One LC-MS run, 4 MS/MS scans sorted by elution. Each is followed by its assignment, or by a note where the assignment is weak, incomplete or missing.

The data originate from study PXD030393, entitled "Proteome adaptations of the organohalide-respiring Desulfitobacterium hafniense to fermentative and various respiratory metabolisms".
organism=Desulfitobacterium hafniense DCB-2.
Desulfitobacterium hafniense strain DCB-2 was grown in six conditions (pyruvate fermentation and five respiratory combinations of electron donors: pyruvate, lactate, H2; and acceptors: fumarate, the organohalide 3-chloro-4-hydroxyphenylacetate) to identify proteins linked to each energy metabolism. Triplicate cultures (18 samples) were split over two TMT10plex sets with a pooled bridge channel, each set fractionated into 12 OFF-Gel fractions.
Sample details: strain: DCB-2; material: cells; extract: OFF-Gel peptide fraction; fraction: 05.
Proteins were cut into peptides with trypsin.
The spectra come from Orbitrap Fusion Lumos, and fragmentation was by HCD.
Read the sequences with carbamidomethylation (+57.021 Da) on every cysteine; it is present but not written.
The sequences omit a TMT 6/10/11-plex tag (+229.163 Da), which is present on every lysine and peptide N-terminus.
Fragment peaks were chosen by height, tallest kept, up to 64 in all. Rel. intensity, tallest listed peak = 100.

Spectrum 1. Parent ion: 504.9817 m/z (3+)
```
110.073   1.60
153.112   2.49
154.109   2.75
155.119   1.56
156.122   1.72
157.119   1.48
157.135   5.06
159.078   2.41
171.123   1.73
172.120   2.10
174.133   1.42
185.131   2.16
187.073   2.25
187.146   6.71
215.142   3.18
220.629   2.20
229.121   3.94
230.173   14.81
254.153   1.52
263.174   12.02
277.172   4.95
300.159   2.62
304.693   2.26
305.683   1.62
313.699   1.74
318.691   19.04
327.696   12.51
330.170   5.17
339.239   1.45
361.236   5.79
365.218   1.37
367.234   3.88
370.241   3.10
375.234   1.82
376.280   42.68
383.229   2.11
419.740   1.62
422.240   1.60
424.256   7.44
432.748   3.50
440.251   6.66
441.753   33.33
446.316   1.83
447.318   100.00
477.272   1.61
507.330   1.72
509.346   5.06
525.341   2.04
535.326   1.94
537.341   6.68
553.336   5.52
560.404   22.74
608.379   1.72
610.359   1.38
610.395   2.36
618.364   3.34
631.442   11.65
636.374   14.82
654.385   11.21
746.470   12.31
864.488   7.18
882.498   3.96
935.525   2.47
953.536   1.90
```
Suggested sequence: H(+15.99)GLTIDALAK
Estimated probability: 75%
Precursor neutral mass: 1511.923 Da
Fragment assignments: imm(H) (110.073), internal-AL-28 (157.135), internal-DA-28 (159.078), internal-AL (185.131), internal-DA (187.073), internal-LT-28 (187.146), internal-LT (215.142), b2(2+) (220.629), internal-ID (229.121), whole tag (230.173), b3(2+) (277.172), internal-IDA (300.159), b4-18(2+) (318.691), b4(2+) (327.696), internal-TID (330.170), b5-18(2+) (375.234), y1 (376.280), b1 (383.229), b2-18 (422.240), b6-18(2+) (432.748), b2 (440.251), b6(2+) (441.753), y2 (447.318), b7(2+) (477.272), a3 (525.341), b3-18 (535.326), b3 (553.336), y3 (560.404), y4 (631.442), b4-18 (636.374), b4 (654.385), y5 (746.470), b6-18 (864.488), b6 (882.498), b7-18 (935.525), b7 (953.536)

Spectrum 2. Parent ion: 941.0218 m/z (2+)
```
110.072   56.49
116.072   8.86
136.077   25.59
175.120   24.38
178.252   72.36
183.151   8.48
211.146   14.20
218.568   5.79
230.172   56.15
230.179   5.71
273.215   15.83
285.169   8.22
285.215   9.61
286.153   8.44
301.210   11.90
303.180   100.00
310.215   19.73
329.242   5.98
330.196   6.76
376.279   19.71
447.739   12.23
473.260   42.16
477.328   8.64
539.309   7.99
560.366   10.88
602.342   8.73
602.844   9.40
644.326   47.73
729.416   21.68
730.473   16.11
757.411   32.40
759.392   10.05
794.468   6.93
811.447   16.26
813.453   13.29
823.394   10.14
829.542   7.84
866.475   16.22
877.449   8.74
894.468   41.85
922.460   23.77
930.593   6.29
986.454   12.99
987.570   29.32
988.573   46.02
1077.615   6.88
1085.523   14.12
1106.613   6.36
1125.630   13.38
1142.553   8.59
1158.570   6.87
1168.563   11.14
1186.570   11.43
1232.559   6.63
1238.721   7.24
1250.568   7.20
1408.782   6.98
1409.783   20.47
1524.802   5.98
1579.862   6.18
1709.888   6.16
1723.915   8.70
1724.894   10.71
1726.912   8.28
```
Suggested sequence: AGDGNLHPLVLFDQR
Estimated probability: 99%
Modified residues: only the fixed ones; Explained intensity: 54%; Taxon: Desulfitobacterium hafniense; Precursor neutral mass: 1880.029 Da; Peptide ends: one end was not made by the enzyme
Fragment assignments: imm(H) (110.072), y1 (175.120), internal-PL-28 (183.151), internal-PL (211.146), whole tag (230.172), a1 (273.215), y2-18 (285.169), y2-17 (286.153), b1 (301.210), y2 (303.180), internal-PLV (310.215), b7(2+) (447.739), b3 (473.260), b10(2+) (602.342), b10(2+) 13C (602.844), b5 (644.326), a6 (729.416), b6 (757.411), a7 (866.475), b7-17 (877.449), b7 (894.468), y8 (987.570), y9-18 (1106.613), y12 (1408.782)

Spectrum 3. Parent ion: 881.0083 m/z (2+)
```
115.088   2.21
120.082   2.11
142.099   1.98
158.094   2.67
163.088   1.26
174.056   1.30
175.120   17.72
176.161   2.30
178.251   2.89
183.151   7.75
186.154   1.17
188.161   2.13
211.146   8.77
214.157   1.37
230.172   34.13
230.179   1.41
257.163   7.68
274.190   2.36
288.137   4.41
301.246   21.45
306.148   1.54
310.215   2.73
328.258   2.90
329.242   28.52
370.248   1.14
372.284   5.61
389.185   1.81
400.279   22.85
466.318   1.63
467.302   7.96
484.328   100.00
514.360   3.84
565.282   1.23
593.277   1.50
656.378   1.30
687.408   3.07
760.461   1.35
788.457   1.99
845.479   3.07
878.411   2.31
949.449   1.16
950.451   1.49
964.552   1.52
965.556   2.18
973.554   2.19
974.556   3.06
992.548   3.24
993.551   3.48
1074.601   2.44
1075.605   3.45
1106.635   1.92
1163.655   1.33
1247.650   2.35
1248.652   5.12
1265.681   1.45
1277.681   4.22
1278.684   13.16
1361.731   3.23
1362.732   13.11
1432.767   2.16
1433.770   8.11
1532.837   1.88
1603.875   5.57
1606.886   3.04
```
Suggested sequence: VAPW(+3.99)TGFLGDPIVR
Estimated probability: 90%
Modified residues: oxidation to kynurenine on W4; Explained intensity: 77%; Taxon: Desulfitobacterium hafniense; Precursor neutral mass: 1760.002 Da
Fragment assignments: imm(F) (120.082), y1-17 (158.094), y1 (175.120), internal-PI-28 (183.151), internal-PI (211.146), whole tag (230.172), y2-17 (257.163), y2 (274.190), internal-PW(+3.99) (288.137), a1 (301.246), internal-TGF (306.148), internal-PIV (310.215), b1 (329.242), y3-17 (370.248), a2 (372.284), internal-PW(+3.99)T (389.185), b2 (400.279), y4-18 (466.318), y4-17 (467.302), y4 (484.328), internal-PW(+3.99)TGF (593.277), y6 (656.378), b4 (687.408), a5 (760.461), b5 (788.457), b6 (845.479), a7 (964.552), y9 (973.554), b7 (992.548), b7 13C (993.551), y10 (1074.601), y11-17 (1247.650), b10 (1277.681), y12 (1361.731), y13 (1432.767)

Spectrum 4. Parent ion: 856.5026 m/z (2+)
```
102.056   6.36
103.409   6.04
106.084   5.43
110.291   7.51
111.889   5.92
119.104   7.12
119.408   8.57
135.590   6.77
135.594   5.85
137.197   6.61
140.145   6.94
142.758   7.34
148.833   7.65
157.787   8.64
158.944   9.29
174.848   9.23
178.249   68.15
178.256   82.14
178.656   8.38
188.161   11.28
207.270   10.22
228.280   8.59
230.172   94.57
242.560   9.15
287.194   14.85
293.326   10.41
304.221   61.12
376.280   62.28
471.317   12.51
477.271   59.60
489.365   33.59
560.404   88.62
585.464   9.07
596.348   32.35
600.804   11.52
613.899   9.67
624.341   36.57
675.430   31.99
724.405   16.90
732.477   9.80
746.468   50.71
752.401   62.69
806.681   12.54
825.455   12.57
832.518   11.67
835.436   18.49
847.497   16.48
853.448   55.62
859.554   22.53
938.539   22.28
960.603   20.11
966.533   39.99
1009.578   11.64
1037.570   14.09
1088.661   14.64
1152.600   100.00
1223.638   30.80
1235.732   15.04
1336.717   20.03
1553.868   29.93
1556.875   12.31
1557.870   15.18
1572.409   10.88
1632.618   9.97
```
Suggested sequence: GW(+3.99)FQTIADALK
Estimated probability: 90%
Modified residues: oxidation to kynurenine on W2; Explained intensity: 65%; Taxon: Desulfitobacterium hafniense; Precursor neutral mass: 1710.991 Da
Fragment assignments: whole tag (230.172), b1 (287.194), y1 (376.280), b2 (477.271), y2 (489.365), y3 (560.404), a3 (596.348), b3 (624.341), y4 (675.430), a4 (724.405), y5 (746.468), b4 (752.401), a5 (825.455), b5-18 (835.436), parent-18(2+) (847.497), b5 (853.448), y6 (859.554), a6 (938.539), y7 (960.603), b6 (966.533), a7 (1009.578), b7 (1037.570), y8 (1088.661), b8 (1152.600), b9 (1223.638), y9 (1235.732), b10 (1336.717)